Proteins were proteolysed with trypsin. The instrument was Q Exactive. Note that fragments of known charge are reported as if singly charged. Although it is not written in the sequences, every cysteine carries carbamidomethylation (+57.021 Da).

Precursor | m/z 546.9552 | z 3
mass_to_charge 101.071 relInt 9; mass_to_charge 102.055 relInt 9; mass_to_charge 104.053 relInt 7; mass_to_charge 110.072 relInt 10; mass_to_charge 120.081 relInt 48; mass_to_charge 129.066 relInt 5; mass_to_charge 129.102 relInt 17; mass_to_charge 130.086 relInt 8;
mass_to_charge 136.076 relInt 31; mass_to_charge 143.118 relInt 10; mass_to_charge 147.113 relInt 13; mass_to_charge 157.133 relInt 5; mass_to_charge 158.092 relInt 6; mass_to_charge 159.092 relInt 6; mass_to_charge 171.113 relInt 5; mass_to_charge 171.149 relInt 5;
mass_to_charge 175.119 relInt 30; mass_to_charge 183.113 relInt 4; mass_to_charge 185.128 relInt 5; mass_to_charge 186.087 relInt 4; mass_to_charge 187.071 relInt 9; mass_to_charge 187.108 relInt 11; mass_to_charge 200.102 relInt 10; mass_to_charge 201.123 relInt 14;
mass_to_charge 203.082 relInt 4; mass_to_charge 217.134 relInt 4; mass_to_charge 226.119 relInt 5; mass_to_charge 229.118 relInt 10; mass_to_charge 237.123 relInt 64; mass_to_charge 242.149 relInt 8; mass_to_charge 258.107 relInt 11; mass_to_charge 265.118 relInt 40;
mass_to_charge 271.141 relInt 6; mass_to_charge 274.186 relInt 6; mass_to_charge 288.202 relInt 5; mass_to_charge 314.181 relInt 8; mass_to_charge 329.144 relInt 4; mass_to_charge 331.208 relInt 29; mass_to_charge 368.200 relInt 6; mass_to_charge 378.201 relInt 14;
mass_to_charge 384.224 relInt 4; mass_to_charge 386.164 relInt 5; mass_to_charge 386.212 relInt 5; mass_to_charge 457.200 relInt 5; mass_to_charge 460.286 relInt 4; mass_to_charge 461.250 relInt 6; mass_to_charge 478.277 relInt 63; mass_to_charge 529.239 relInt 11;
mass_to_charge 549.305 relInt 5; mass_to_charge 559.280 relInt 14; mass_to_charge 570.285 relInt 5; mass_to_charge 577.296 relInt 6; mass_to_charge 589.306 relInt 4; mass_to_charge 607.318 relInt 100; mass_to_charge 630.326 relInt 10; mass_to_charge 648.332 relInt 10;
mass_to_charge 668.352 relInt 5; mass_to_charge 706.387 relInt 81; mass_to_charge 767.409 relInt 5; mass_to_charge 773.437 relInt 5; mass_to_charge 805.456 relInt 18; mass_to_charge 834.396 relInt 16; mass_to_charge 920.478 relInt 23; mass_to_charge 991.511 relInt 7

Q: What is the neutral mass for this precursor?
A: That works out to 1637.844 Da: (m/z − 1.00728) × 3.

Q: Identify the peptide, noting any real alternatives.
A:
1. TYLAGAAADVVEFGVR (0.99)

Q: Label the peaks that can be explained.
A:
internal-AG-CO: 101.071
immonium E: 102.055
immonium F: 120.081
internal-AG: 129.066
immonium Y: 136.076
internal-LA-CO: 157.133
y1-NH3: 158.092
y1: 175.119
internal-LA: 185.128
internal-AD: 187.071
internal-AGA: 200.102
internal-VE-CO: 201.123
internal-VE: 229.118
a2: 237.123
internal-LAG: 242.149
internal-AAD: 258.107
b2: 265.118
internal-AGAA: 271.141
y2: 274.186
y3-NH3: 314.181
internal-AAAD: 329.144
y3: 331.208
b3: 378.201
y4-NH3: 461.250
y4: 478.277
a6: 549.305
b6-H2O: 559.280
b6: 577.296
y5-H2O: 589.306
y5: 607.318
b7-H2O: 630.326
b7: 648.332
y6: 706.387
y7: 805.456
b9: 834.396
y8: 920.478
y9: 991.511

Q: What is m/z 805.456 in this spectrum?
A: At m/z 805.456: y7, corresponding to the last 7 residues (VVEFGVR), charge 1+.

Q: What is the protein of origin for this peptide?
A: Vitellogenin 6 precursor (vtg6, A0A8M1NG90), residues 679 to 694.

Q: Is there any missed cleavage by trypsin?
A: Missed sites: 0.